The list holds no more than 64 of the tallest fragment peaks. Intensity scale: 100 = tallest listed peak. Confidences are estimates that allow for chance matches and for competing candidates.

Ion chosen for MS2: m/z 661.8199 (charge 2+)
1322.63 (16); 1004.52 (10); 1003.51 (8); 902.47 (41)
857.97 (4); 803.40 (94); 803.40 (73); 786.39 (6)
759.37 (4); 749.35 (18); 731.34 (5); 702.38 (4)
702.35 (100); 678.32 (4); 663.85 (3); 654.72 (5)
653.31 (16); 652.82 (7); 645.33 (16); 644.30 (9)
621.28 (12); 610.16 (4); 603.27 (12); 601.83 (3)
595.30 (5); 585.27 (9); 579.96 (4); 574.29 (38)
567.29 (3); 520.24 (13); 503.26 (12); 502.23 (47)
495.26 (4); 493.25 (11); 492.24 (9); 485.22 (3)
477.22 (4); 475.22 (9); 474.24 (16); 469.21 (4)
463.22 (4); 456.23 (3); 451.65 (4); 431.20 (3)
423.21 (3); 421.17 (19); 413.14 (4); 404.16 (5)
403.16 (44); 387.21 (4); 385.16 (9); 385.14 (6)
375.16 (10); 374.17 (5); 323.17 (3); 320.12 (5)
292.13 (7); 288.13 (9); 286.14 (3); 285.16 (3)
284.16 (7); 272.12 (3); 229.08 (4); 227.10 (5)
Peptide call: N(deam)GFTVTGAAEAQR
Confidence in the match: confident, 99%
Next best: none close
Modifications: deamidation on N1
Formula: C55H87N17O21
Theoretical neutral mass: 1321.6262 Da
Source protein: TonB-dependent receptor (CCNA_01021, A0A0H3C6A4)
Protein positions: 178-190
Precursor neutral mass: 1321.625 Da
Stretches of unproven order: N1-F3, E10-R13
Annotation:
272.12  internal AAE
292.13  a3
323.17  y6++
403.16  b4-H2O
421.17  b4
492.24  a5
502.23  b5-H2O
503.26  y4
520.24  b5
574.29  y5
595.30  y12-H2O++
603.27  b6-H2O
621.28  b6
645.33  y6
652.82  precursor-H2O++
653.31  precursor-NH3++
678.32  b7
702.35  y7
731.34  b8-H2O
749.35  b8
803.40  y8
902.47  y9
1003.51  y10
1004.52  y10 isotope
1322.63  precursor

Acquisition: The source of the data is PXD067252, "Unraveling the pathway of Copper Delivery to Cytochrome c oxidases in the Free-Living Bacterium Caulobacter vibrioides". Sample organism: Caulobacter vibrioides NA1000. The proteins had been digested by trypsin. Which instrument? timsTOF Pro.